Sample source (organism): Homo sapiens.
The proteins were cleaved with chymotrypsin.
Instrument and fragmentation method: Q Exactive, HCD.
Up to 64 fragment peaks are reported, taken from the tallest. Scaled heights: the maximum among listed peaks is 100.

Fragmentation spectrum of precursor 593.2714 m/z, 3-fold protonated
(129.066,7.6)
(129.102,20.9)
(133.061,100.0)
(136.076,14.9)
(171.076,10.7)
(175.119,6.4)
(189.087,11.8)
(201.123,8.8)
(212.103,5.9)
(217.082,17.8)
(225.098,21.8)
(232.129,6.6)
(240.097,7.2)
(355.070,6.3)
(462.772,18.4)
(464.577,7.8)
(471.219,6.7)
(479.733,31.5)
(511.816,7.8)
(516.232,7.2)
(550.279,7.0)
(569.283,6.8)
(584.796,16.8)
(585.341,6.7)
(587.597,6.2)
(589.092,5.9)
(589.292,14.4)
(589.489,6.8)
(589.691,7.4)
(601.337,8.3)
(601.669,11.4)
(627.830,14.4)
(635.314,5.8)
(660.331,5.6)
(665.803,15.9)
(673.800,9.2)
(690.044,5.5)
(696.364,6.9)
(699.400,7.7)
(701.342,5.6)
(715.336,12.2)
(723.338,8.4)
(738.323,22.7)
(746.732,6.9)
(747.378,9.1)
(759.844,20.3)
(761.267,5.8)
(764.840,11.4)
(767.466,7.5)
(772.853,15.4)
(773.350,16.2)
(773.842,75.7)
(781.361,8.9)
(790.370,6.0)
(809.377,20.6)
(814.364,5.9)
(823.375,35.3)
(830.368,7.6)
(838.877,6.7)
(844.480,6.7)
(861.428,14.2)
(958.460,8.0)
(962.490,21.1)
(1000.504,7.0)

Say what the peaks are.
y_1: 133.061
y_2: 232.129
y_7: 790.370
y_11++: 635.314
y_13++: 781.361
y_14++: 838.877
b_2: 217.082
b_6: 761.267
b_11++: 673.800
b_12++: 738.323
b_13++: 773.842
b_14++: 823.375
y_9-NH3: 1000.504
y_13-NH3++: 772.853
y_14-NH3++: 830.368
b_13-H2O++: 764.840
b_14-H2O++: 814.364
a_2: 189.087
prec-NH3+++: 587.597
imm Y: 136.076
y_13-NH3++ isotope: 773.350

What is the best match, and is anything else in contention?
TDYEHDKVSRDEAVN
P(correct): 99%
Other candidates: none found